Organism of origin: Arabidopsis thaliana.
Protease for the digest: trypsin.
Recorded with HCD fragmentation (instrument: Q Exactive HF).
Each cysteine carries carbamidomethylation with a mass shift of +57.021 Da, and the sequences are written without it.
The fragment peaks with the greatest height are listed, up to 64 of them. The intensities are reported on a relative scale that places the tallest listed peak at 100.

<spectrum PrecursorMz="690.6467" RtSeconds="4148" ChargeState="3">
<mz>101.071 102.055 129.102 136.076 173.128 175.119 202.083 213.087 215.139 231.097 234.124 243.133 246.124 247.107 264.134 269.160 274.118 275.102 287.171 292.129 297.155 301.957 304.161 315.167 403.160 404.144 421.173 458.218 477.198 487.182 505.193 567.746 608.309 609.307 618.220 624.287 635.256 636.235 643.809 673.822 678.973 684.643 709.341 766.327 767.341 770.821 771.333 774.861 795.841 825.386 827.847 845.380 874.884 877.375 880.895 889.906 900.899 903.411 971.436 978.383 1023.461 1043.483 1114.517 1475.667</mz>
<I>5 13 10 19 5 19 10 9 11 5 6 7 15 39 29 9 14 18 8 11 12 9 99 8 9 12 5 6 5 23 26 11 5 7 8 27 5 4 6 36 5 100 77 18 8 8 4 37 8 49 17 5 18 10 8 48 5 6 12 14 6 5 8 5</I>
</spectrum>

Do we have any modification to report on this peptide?
Modifications to report: none.

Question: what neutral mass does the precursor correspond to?
2068.918 Da [(m/z − 1.00728) × 3].

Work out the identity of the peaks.
m/z 175.12: y1 +R
m/z 304.16: y2 +E
m/z 978.38: y8
m/z 567.75: y9^2 +R
m/z 624.29: y10^2 +L
m/z 673.82: y11^2 +V
m/z 709.34: y12^2 +A
m/z 774.86: y13^2 +M
m/z 825.39: y14^2 +T
m/z 889.91: y15^2 +E
m/z 971.44: y16^2 +Y
m/z 292.13: b2 +QY
m/z 421.17: b3 +E
m/z 880.90: y15-H2O^2
m/z 274.12: b2-H2O
m/z 275.10: b2-NH3
m/z 403.16: b3-H2O
m/z 404.14: b3-NH3
m/z 505.19: b4-NH3
m/z 636.24: b5-NH3
m/z 643.81: b11-H2O^2
m/z 874.88: b15-H2O^2
m/z 101.07: a1
m/z 264.13: a2
m/z 684.64: precursor-H2O^3
m/z 213.09: PD internal
m/z 231.10: ET internal
m/z 102.06: Imm-E
m/z 136.08: Imm-Y

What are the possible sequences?
QYETMAVLRPDMSEDER
Estimated confidence: near certain
Could also be: none close

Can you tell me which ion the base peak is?
The ion precursor-H2O^3 accounts for m/z 684.643: the whole peptide after loss of water.

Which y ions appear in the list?
y1, y2, y8, y9, y10, y11, y12, y13, y14, y15 and y16.

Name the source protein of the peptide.
Small ribosomal subunit protein bS6c (RPS6, Q8VY91), residues 102 to 118 (not unique: other genes encoding it, 1).

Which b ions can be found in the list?
b2 and b3.